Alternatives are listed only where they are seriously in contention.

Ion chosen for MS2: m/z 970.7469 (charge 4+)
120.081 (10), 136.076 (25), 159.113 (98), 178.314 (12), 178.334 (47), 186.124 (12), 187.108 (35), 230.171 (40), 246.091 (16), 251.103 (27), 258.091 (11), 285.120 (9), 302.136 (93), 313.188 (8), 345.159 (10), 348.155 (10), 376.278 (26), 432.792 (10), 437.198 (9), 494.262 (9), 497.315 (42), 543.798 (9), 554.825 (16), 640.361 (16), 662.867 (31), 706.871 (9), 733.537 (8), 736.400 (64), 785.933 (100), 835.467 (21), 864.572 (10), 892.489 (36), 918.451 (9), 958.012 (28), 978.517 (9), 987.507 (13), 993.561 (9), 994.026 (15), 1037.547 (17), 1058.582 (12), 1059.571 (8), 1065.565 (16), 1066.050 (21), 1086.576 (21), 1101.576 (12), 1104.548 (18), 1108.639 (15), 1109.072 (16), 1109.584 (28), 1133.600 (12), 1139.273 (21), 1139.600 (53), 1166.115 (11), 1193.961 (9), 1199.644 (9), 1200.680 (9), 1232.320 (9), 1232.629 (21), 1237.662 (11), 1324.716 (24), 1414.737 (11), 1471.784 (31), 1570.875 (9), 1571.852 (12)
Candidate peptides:
1) SVDYPC[+57.0215]LLRPSYVLSGSAMNVVFSEDEMK[+229.1629]K[+229.1629] [almost certain, 99%]
Modifications: carbamidomethylation on C6, a TMT 6/10/11-plex tag on K29 and a TMT 6/10/11-plex tag on K30; Chemical formula: C166[13C]8H277N39[15N]2O52S3; Mass error: -2.0 ppm; Explained intensity: 71%; Bond coverage: 17 of 29; Organism: Homo sapiens
Fragment assignments:
120.08 → imm(F)
136.08 → imm(Y)
159.11 → a2
187.11 → b2
230.17 → intact tag
246.09 → internal MN
251.10 → internal SY
258.09 → internal PC[+57.0215]
302.14 → b3
313.19 → internal NVV
345.16 → internal MNV
348.16 → internal PSY
376.28 → y1
432.79 → y3^2+
497.32 → y4^2+
554.83 → y5^2+
640.36 → internal PC[+57.0215]LLR
662.87 → y7^2+
733.54 → y2
736.40 → y8^2+
785.93 → y9^2+
835.47 → y10^2+
864.57 → y3
892.49 → y11^2+
958.01 → y12^2+
1065.57 → y15^2+
1104.55 → b9
1108.64 → y5
1109.07 → y16^2+
1139.27 → y26^3+
1139.60 → y26^3+ iso1
1324.72 → y7
1471.78 → y8
1570.88 → y9

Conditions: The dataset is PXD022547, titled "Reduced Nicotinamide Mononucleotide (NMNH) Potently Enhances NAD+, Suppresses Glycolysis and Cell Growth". Material from Homo sapiens was analysed. Sample conditions: material: cultured cells. Digestion enzyme: trypsin. Mass spectrometer: Orbitrap Fusion Lumos. Fragmentation method: HCD.